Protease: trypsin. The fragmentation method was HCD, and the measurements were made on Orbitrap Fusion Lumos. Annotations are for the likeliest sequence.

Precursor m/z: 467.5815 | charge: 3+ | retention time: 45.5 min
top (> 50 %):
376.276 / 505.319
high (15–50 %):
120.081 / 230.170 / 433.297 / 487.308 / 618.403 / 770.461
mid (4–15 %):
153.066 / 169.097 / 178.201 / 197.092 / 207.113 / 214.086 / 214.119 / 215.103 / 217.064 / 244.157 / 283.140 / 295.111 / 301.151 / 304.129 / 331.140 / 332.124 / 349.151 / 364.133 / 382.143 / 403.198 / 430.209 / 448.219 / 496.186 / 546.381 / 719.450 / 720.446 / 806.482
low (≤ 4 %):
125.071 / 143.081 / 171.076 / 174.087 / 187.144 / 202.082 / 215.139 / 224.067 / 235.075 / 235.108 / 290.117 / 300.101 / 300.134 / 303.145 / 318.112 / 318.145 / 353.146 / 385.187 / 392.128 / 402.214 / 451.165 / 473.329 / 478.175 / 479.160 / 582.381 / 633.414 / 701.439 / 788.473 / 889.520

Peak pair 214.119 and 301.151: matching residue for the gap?
Here the gap is 87.032, a match for serine (S) with its residue mass of 87.032.

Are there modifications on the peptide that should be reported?
Yes, it bears oxidation on M5 and a TMT 6/10/11-plex tag on K10.

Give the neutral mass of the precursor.
With 1.00728 as the proton mass, (m/z − 1.00728) × 3 = 1399.723 Da.

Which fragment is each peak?
376.276: y1+ | 505.319: y2+ | 618.403: y3+ | 719.450: y4+ | 806.482: y5+ | 214.119: b2+ | 301.151: b3+ | 448.219: b4+ | 487.308: y2-H2O+ | 244.157: y2-H2O++ | 701.439: y4-H2O+ | 788.473: y5-H2O+ | 889.520: y6-CH4SO+ | 197.092: b2-NH3+ | 283.140: b3-H2O+ | 430.209: b4-H2O+ | 174.087: internal NS-CO | 187.144: internal TL-CO | 202.082: internal NS | 207.113: internal SF-CO | 215.139: internal TL | 217.064: internal M[+15.9949]S-H2O | 235.075: internal M[+15.9949]S | 235.108: internal SF | 295.111: internal FM[+15.9949] | 331.140: internal NSF-H2O | 349.151: internal NSF | 364.133: internal SFM[+15.9949]-H2O | 382.143: internal SFM[+15.9949] | 496.186: internal NSFM[+15.9949] | 120.081: imm. F | 230.170: whole tag

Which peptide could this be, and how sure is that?
VNSFM[+15.9949]STLEK[+229.1629]
Probability: 99%

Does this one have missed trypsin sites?
Zero missed sites.

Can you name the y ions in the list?
y1, y2, y3, y4 and y5.

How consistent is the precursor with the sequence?
The expected m/z is 467.5813, making the error +0.5 ppm.

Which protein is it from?
Apolipoprotein A-IV (Apoa4, P06728), residues 351 to 360.